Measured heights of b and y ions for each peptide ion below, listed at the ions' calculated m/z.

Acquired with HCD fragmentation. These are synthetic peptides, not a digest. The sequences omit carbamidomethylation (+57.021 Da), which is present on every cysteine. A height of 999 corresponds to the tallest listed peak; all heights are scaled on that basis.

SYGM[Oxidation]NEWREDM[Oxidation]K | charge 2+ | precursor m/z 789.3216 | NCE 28
147.11 125 y1
251.10 125 b2
294.15 999 y2
308.12 187 b3
409.18 62 y3
455.16 125 b4
538.22 62 y4
635.76 62 y9 2+
664.27 562 y10 2+
694.32 187 y5
698.24 62 b6
745.81 125 y11 2+
880.40 250 y6
1009.44 62 y7
1123.48 187 y8
1169.47 62 b9
1284.49 687 b10
1327.54 125 y10

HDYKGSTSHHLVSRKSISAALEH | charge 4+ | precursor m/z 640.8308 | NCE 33
156.08 999 y1
253.09 240 b2
285.12 70 y2
416.16 40 b3
469.24 20 y4
478.26 20 y9 2+
507.23 60 b9 2+
516.63 100 y14 3+
575.75 110 b10 2+
578.63 30 b15 3+
627.31 40 y6
632.30 70 b11 2+
649.36 80 y12 2+
673.02 70 y19 3+
674.35 30 b18 3+
698.03 40 b19 3+
705.91 140 y13 2+
715.72 70 y20 3+
721.71 130 b20 3+
759.40 120 b21 3+
770.08 90 y21 3+
774.44 110 y14 2+
802.42 140 b22 3+
803.40 60 b14 2+
808.42 50 y22 3+
1009.03 60 y19 2+
1013.44 50 b9

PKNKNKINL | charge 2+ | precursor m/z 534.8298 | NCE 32
132.10 180 y1
226.15 839 b2
246.14 559 y2
340.20 250 b3
412.26 509 b7 2+
468.29 170 b4
469.28 579 b8 2+
486.30 759 y8 2+
601.37 220 y5
710.43 230 b6
729.46 310 y6
823.51 450 b7
843.50 999 y7
971.60 290 y8

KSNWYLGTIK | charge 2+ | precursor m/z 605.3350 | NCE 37
147.11 999 y1
216.13 170 b2
260.20 446 y2
330.18 85 b3
340.16 43 b5 2+
361.24 213 y3
418.27 765 y4
516.26 85 b4
531.35 617 y5
679.32 234 b5
694.41 531 y6
792.40 128 b6
849.43 170 b7
880.49 255 y7
950.47 149 b8
994.54 191 y8
1063.56 128 b9
1081.57 383 y9

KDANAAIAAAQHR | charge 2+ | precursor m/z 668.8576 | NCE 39
175.12 509 y1
244.13 210 b2
312.18 140 y2
315.17 280 b3
429.21 70 b4
440.24 80 y3
500.25 100 b5
511.27 200 y4
571.28 130 b6
582.31 340 y5
653.35 999 y6
684.37 50 b7
755.40 30 b8
766.43 699 y7
837.47 889 y8
908.51 539 y9
1022.55 310 y10
1093.59 350 y11
1208.61 360 y12

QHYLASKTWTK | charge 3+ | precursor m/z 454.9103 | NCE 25
147.11 333 y1
248.16 166 y2
375.71 333 y6 2+
411.23 333 y7 2+
434.24 333 y3
467.77 333 y8 2+
535.29 833 y4
549.30 999 y9 2+
617.83 333 y10 2+
663.38 166 y5
750.41 333 y6
821.45 333 y7

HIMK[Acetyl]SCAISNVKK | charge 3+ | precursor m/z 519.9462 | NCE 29
147.11 230 y1
251.15 210 b2
275.21 170 y2
276.65 270 b4 2+
288.18 80 y5 2+
320.17 240 b5 2+
344.72 140 y6 2+
374.28 60 y3
380.24 80 y7 2+
382.19 70 b3
435.70 80 b7 2+
460.26 100 y8 2+
488.32 110 y4
492.24 30 b8 2+
503.77 30 y9 2+
535.76 40 b9 2+
552.30 410 b4
575.35 999 y5
588.82 50 y10 2+
639.33 270 b5
642.32 20 b11 2+
654.34 200 y11 2+
688.44 659 y6
706.36 20 b12 2+
710.89 80 y12 2+
759.47 440 y7
799.36 200 b6
870.40 410 b7
919.50 130 y8
983.48 30 b8
1006.53 90 y9
1184.56 10 b10

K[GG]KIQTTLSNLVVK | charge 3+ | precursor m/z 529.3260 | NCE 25
147.11 90 y1
246.18 90 y2
306.70 30 b4 2+
330.21 30 y6 2+
345.25 30 y3
357.22 130 b5 2+
371.24 30 b2
386.75 80 y7 2+
407.74 190 b6 2+
437.27 30 y8 2+
458.33 30 y4
464.28 110 b7 2+
484.32 40 b3
487.80 30 y9 2+
507.80 30 b8 2+
564.82 40 b9 2+
572.38 130 y5
612.38 100 b4
621.36 80 b10 2+
659.41 999 y6
670.90 50 b11 2+
672.42 20 y12 2+
713.43 100 b5
720.43 20 b12 2+
772.49 699 y7
814.48 120 b6
873.54 270 y8
927.56 10 b7
974.59 150 y9